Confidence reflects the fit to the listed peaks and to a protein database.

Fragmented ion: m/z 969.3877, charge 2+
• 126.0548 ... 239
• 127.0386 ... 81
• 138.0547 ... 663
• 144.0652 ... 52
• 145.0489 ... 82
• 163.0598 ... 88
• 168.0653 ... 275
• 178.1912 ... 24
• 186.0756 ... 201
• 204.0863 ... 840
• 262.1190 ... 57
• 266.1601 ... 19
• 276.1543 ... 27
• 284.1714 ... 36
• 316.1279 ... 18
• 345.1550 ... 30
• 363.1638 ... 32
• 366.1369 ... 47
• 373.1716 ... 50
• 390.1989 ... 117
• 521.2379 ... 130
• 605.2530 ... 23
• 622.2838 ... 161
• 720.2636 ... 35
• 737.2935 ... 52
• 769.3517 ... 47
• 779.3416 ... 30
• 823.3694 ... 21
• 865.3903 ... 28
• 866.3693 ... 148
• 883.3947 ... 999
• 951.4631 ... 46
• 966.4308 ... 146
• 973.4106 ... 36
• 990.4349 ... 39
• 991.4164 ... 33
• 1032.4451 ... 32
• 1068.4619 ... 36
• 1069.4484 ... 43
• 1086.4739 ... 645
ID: N(HexNAc2Hex4)FTMNEK
Assignment confidence: probable
Molecular formula: C77H124N12O43S; Monoisotopic mass: 1936.7606 Da; Mass error: +0.1 ppm; Bonds covered: 6 of 6; Precursor neutral mass: 1936.761 Da
Fragment annotation:
276.1543 y2
390.1989 y3
521.2379 y4
622.2838 y5
769.3517 y6
262.1190 b2
363.1638 b3
737.2935 b6
373.1716 y3-NH3
605.2530 y5-NH3
345.1550 b3-H2O
720.2636 b6-NH3
138.0547 ox HexNAc fragment
144.0652 ox HexNAc fragment
168.0653 ox HexNAc-2H2O
186.0756 ox HexNAc-H2O
204.0863 ox HexNAc
366.1369 ox HexHexNAc
883.3947 Y0
1086.4739 Y1

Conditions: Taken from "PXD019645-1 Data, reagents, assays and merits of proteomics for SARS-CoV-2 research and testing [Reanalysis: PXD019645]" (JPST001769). The peptides result from digestion with trypsin. Instrument of acquisition: Orbitrap Fusion Lumos.